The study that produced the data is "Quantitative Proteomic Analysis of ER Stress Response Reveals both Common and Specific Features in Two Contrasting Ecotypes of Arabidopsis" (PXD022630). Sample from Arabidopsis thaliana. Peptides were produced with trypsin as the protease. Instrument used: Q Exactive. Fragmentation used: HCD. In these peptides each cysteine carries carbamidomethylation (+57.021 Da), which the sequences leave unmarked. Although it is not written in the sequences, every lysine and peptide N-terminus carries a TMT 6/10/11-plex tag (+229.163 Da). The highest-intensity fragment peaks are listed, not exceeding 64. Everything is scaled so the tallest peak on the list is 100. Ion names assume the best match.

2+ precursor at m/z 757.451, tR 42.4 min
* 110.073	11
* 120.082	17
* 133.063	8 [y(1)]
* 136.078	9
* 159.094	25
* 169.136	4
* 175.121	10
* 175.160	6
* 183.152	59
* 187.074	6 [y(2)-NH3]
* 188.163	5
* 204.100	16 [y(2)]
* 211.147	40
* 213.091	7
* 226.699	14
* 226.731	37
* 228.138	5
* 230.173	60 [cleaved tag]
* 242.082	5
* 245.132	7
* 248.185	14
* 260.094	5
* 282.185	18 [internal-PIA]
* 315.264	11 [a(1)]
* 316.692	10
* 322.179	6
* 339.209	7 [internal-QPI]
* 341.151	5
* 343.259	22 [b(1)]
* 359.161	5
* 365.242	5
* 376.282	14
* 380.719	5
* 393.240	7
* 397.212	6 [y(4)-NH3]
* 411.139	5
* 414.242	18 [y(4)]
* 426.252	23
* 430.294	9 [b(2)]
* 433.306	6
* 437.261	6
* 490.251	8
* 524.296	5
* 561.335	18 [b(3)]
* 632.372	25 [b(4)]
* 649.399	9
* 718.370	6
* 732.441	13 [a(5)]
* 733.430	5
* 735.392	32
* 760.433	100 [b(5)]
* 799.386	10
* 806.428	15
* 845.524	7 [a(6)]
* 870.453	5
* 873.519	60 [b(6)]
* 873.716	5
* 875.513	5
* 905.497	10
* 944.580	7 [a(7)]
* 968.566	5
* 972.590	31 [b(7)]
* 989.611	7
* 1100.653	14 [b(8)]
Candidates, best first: {"ISMAQLVQPIAN": "99%"}
Formula: C64[13C]4H117N16[15N]O19S | Monoisotopic mass: 1512.8537 Da | Matched intensity: 48% | Precursor neutral mass: 1512.887 Da | Order not shown by the fragments: P9-I10